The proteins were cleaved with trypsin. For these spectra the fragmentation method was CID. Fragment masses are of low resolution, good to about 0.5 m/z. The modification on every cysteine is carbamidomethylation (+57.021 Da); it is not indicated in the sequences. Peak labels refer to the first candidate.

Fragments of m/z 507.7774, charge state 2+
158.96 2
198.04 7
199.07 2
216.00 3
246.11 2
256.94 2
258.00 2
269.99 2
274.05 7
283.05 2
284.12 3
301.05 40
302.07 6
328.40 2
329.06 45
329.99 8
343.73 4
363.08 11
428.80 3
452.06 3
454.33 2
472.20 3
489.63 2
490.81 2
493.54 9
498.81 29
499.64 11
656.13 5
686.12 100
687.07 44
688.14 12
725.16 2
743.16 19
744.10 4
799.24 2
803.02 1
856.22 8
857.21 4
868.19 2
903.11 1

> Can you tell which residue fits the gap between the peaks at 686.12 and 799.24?
Observed difference: 113.12. Matching residue: leucine or isoleucine (L/I). Residue mass: 113.08.

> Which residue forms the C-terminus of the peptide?
K, lysine.

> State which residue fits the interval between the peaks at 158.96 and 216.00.
Gap: 57.04 | Match: glycine (G) | Residue mass: 57.02

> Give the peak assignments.
y2+	246.11
y6+	686.12
y6++	343.73
y7+	799.24
y8+	856.22
y8++	428.80
y9++	472.20
b2+	158.96
b3+	216.00
b4+	329.06
b9+	868.19
b3-H2O+	198.04
a4+	301.05
precursor-H2O++	498.81
y6+ iso1	687.07
y8+ iso1	857.21

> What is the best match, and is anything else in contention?
ASGLPEDVVK (almost certain, 99%)

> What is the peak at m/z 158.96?
Peak at m/z 158.96, assigned b2+: the first 2 residues (AS), charge 1+.

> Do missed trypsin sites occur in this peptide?
No site was missed.

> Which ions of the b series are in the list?
b2, b3, b4 and b9.